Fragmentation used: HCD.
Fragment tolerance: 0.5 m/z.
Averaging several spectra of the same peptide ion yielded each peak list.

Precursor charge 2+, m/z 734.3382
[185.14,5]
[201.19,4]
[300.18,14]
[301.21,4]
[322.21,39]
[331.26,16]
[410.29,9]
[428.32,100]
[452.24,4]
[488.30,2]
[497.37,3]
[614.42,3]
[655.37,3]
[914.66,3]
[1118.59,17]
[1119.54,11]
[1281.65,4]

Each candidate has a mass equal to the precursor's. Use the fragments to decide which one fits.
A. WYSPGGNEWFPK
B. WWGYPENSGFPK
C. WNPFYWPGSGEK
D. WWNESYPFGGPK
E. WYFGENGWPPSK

Select E (WYFGENGWPPSK).

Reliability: very strong, 99%
Annotation: 428.32 (y4) | 322.21 (a2) | 1118.59 (y10) | 331.26 (y3) | 410.29 (y4-H2O) | 1281.65 (y11) | 497.37 (b3) | 914.66 (y8) | 614.42 (y5) | 655.37 (a5)